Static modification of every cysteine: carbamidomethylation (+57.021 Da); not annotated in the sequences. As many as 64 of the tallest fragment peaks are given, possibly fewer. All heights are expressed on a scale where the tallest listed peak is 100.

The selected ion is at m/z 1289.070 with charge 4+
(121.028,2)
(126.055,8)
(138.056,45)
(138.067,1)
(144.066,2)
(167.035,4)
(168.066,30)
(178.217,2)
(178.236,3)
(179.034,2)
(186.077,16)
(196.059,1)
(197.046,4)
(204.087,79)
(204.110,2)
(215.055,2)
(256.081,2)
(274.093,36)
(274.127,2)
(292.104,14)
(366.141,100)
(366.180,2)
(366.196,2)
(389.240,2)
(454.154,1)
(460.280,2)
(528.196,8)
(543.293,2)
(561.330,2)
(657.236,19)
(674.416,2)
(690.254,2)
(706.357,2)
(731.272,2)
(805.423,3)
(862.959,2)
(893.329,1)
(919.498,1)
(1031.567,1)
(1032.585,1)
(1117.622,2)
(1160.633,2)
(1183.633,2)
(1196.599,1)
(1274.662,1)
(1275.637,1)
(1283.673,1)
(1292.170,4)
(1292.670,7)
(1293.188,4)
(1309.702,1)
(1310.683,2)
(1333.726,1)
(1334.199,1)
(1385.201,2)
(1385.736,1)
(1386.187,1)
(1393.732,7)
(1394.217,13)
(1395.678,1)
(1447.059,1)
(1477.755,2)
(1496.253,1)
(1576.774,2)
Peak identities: HexNAc fragment 138.056, HexNAc fragment 144.066, HexNAc-2H2O 168.066, HexNAc-H2O 186.077, HexNAc 204.087, NeuAc-H2O 274.093, NeuAc 292.104, HexHexNAc 366.141, y3 389.240, y4 460.280, Hex2HexNAc 528.196, b5 543.293, y5 561.330, HexHexNAcNeuAc 657.236, y6 674.416, b6 706.357, b7 805.423, y9 1031.567, y10 1160.633, b10 1196.599, y11 1274.662, Y0²⁺ 1292.170, b11-NH3 1292.670, b11 1309.702, Y1²⁺ 1393.732
Plausible peptides:
- FAPNIYVLDYLN(HexNAc5Hex6NeuAc2)ETQQLTAELK (prob. 0.90)
Modifications: an N-glycan of composition HexNAc5Hex6NeuAc2 on N12; Calculated mass: 5152.2315 Da; Organism: Bos taurus; Order not shown by the fragments: F1-I5, L8-Y10, T14-Q16, E20-K22

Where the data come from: Sample: Mus musculus. Sample conditions: strain: MIN6; material: small extracellular vesicles from beta cells; treatment: pro-inflammatory cytokines. Proteins were proteolysed with trypsin. Precursors were fragmented using HCD; instrument: Orbitrap Fusion Lumos.